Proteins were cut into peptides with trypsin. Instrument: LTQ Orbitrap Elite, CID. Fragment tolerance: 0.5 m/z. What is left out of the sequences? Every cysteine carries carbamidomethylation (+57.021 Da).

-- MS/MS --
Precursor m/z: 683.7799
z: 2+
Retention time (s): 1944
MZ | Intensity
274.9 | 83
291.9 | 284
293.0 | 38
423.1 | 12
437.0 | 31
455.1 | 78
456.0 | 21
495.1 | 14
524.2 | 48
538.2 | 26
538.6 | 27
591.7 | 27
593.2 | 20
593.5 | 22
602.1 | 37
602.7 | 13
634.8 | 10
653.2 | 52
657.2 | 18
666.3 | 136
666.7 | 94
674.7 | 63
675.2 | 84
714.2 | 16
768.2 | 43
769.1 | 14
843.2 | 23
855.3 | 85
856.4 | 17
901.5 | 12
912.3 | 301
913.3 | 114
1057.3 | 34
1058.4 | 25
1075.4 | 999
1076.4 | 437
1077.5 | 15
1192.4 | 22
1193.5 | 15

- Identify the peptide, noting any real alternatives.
  #1 YQYGSDESFDR [0.99]

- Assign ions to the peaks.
  274.9 = b2-NH3, 291.9 = b2, 455.1 = b3, 456.0 = b3 13C, 495.1 = b4-NH3, 524.2 = y4, 538.2 = y9++, 593.2 = y10-H2O++, 602.1 = y10++, 653.2 = y5, 674.7 = precursor-H2O++, 714.2 = b6, 768.2 = y6, 769.1 = y6 13C, 843.2 = b7, 855.3 = y7, 856.4 = y7 13C, 912.3 = y8, 1057.3 = y9-H2O, 1075.4 = y9, 1076.4 = y9 13C, 1192.4 = b10, 1193.5 = b10 13C

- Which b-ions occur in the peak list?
  b2, b3, b6, b7 and b10.

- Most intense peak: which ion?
  The peak at m/z 1075.4 comes from y9, that is, the last 9 residues (YGSDESFDR), charge 1+.

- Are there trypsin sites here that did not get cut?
  No missed sites.